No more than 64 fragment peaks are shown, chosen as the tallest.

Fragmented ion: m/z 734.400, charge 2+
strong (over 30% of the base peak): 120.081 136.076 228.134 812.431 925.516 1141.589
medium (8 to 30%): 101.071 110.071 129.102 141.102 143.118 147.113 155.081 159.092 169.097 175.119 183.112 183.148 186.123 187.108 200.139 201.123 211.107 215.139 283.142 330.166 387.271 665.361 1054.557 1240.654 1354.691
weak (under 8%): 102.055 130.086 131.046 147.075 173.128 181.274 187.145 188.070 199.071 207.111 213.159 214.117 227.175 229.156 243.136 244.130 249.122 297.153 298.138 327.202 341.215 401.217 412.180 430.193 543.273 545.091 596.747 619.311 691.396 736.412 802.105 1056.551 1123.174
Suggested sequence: INVSEIFYDLVR, 90%
Elemental formula: C68H106N16O20 | Bond coverage: 9 of 11 | Residues whose order the peaks leave open: Y8-D9, L10-V11
Matched peaks: imm(E) (102.055), imm(F) (120.081), imm(Y) (136.076), int VS-H2O (169.097), y1+ (175.119), int NV-CO (186.123), int VS (187.108), a2+ (200.139), b2-NH3+ (211.107), int LV (213.159), int NV (214.117), int EI-CO (215.139), b2+ (228.134), int EI (243.136), b3+ (327.202), int SEI (330.166), y3+ (387.271), int NVSE (430.193), b5+ (543.273), y5+ (665.361), y6+ (812.431), y7+ (925.516), y8+ (1054.557), y9+ (1141.589), y10+ (1240.654), y11+ (1354.691)

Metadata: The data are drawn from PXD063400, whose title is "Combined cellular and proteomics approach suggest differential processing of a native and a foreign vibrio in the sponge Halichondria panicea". Digest: trypsin. The instrument was Q Exactive Plus, and the fragmentation method was HCD.